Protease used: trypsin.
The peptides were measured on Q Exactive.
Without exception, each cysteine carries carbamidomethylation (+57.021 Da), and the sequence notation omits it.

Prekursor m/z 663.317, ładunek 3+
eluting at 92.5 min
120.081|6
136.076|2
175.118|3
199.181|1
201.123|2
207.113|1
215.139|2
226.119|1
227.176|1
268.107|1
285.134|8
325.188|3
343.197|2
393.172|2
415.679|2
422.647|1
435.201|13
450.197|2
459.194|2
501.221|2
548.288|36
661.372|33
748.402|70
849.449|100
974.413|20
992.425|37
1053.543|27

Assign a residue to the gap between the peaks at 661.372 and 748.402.
The difference is 87.030, which corresponds to serine (S), residue mass 87.032.

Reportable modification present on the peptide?
No reportable modification.

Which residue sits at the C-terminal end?
R = arginine.

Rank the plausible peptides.
FHSFGGGTGSGFTSLLMER
ID confidence: 99%
Other contenders: n/a

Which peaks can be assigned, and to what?
175.118 = y1, 435.201 = y3, 548.288 = y4, 661.372 = y5, 748.402 = y6, 849.449 = y7, 1053.543 = y9, 285.134 = b2, 992.425 = b11, 501.221 = b4-H2O, 415.679 = b9-H2O(2+), 459.194 = b10-H2O(2+), 974.413 = b11-H2O, 199.181 = LL-CO internal, 201.123 = SL internal, 227.176 = LL internal, 120.081 = Imm-F

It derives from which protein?
Tubulin alpha-1A chain (TUBA1A, Q71U36), residues 138 to 156; the same sequence is also encoded elsewhere (other genes: 4).

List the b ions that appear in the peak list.
b2 and b11.

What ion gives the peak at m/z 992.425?
The ion at m/z 992.425 is b11, corresponding to the first 11 residues (FHSFGGGTGSG), charge 1+.